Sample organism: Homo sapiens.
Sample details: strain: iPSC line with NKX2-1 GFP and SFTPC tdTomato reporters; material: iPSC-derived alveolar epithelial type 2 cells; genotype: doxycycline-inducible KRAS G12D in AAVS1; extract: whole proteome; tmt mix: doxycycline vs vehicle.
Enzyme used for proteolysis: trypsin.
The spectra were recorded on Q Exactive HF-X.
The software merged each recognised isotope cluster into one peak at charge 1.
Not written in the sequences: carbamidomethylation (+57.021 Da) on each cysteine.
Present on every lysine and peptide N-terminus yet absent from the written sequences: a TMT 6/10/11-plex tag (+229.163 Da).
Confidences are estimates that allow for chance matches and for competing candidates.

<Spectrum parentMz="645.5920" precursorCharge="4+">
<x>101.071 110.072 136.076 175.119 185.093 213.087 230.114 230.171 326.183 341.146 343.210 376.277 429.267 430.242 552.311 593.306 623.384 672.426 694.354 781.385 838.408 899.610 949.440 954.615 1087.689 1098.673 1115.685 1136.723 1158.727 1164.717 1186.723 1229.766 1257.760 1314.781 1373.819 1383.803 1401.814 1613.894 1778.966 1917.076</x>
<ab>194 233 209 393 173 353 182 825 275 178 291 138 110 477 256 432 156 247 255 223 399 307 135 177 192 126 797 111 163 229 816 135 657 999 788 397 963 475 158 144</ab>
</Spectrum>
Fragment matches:
m/z 175.119: y1 +R
m/z 343.210: y3 +PA
m/z 430.242: y4 +S
m/z 593.306: y5 +Y
m/z 694.354: y6 +T
m/z 781.385: y7 +S
m/z 838.408: y8 +G
m/z 429.267: b2 +AQ
m/z 899.610: b4 +LK
m/z 1115.685: b6 +SE
m/z 1186.723: b7 +A
m/z 1257.760: b8 +A
m/z 1314.781: b9 +G
m/z 1401.814: b10 +S
m/z 1613.894: b12 +PD
m/z 326.183: y3-NH3
m/z 949.440: y9-NH3
m/z 1383.803: b10-H2O
m/z 1087.689: a6
m/z 1158.727: a7
m/z 1229.766: a8
m/z 1373.819: a10
m/z 185.093: internal-SP
m/z 213.087: internal-PD
m/z 341.146: internal-PDQ
m/z 101.071: immonium Q
m/z 136.076: immonium Y
m/z 230.171: tag ion
Assignment: AQLKSEAAGSPDQGSTYSPAR (prob. 0.99)
Modified residues: only the fixed ones
Molecular formula: C104[13C]8H181N29[15N]2O38
Monoisotopic mass: 2578.3393 Da
Error: -0.2 ppm
Intensity explained: 84%
Cleavages seen: 15 of 20
From protein: Chloride channel CLIC-like protein 1 (CLCC1, Q96S66)
Protein's organism: Homo sapiens
Order not shown by the fragments: A1-Q2, L3-K4, S5-E6, P11-D12, P19-A20